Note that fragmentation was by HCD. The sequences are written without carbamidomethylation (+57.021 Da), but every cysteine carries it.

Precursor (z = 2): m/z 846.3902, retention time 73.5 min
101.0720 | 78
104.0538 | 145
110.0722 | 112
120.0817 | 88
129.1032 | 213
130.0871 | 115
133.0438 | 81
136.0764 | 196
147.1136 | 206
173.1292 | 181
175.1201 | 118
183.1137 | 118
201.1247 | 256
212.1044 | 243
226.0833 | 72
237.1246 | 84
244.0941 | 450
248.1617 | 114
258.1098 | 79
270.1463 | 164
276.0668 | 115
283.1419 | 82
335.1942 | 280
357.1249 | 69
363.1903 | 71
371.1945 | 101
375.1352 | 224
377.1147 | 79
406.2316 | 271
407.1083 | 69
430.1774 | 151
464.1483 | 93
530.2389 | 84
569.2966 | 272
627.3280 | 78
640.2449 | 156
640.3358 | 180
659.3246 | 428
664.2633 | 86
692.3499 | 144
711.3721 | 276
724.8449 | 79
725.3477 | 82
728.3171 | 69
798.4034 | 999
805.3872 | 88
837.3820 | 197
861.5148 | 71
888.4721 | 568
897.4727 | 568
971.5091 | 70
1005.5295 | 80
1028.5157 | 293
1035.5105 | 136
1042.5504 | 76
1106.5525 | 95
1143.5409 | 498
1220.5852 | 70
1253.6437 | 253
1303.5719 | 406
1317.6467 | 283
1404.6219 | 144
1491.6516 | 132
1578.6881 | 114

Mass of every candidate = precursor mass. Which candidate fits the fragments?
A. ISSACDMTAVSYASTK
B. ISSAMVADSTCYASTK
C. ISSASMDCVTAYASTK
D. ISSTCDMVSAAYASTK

The answer is D. Matched b and y ions per candidate: 9 for A, 9 for B, 10 for C and 17 for D.

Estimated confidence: secure
Ion assignments: {"Imm-M": 104.05, "y1-H2O+": 129.10, "y1-NH3+": 130.09, "Imm-C(cam)": 133.04, "Imm-Y": 136.08, "y1+": 147.11, "a2+": 173.13, "b2-H2O+": 183.11, "b2+": 201.12, "y2+": 248.16, "b3-H2O+": 270.15, "internal CD": 276.07, "y3+": 335.19, "b4-H2O+": 371.19, "internal TCD": 377.11, "y4+": 406.23, "internal CDM": 407.11, "internal STCD": 464.15, "y5+": 569.30, "y6+": 640.34, "b6+": 664.26, "y7+": 711.37, "y8+": 798.40, "precursor-H2O++": 837.38, "y9+": 897.47, "y10+": 1028.52, "y11+": 1143.54, "y12+": 1303.57, "y13+": 1404.62, "y14+": 1491.65, "y15+": 1578.69}